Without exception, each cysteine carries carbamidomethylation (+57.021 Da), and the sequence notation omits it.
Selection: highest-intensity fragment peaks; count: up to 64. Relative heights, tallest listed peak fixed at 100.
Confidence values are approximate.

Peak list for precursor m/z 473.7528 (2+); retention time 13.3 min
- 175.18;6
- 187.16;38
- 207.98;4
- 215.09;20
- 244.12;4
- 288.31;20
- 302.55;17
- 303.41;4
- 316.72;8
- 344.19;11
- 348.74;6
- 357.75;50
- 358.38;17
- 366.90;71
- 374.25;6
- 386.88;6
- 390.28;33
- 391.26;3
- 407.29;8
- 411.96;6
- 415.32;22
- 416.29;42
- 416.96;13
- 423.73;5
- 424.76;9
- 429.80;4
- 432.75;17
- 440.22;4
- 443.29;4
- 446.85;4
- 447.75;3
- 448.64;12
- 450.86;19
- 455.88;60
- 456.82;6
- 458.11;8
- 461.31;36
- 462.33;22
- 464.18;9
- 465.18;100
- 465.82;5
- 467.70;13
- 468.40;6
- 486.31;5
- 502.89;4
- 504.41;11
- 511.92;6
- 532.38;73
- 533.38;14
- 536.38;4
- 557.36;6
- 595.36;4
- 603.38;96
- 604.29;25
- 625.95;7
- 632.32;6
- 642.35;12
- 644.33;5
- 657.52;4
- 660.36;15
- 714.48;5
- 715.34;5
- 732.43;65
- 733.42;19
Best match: DVEAAASKR
P(correct): 0.99
Explained intensity: 52%
Bond coverage: 8 of 8
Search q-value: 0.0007
Source protein: Dihydrolipoamide acetyltransferase component of pyruvate dehydrogenase complex (Tb10.6k15.3080, Q38AK7)
Location: 182-190
Measured neutral mass: 945.491 Da
What each peak is:
y1: 175.18
y3: 390.28
y4: 461.31
y5: 532.38
y6: 603.38
y7: 732.43
y7^2+: 366.90
y8^2+: 416.29
b2: 215.09
b3: 344.19
b4: 415.32
b5: 486.31
b6: 557.36
b7: 644.33
y4-H2O: 443.29
y7-H2O: 714.48
a2: 187.16
y3 13C: 391.26
y5 13C: 533.38
y6 13C: 604.29
y7 13C: 733.42

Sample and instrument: Sample source (organism): Trypanosoma brucei. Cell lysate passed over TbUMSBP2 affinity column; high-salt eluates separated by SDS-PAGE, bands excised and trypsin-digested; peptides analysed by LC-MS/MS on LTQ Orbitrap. Recorded for this sample: material: cell lysate; treatment: affinity pull-down with TbUMSBP2 bait; extract: high-salt eluate, SDS-PAGE gel band, tryptic digest. For digestion, trypsin was used. Setup: LTQ Orbitrap, CID. Fragments were measured at unit resolution, so match them within 0.5 m/z.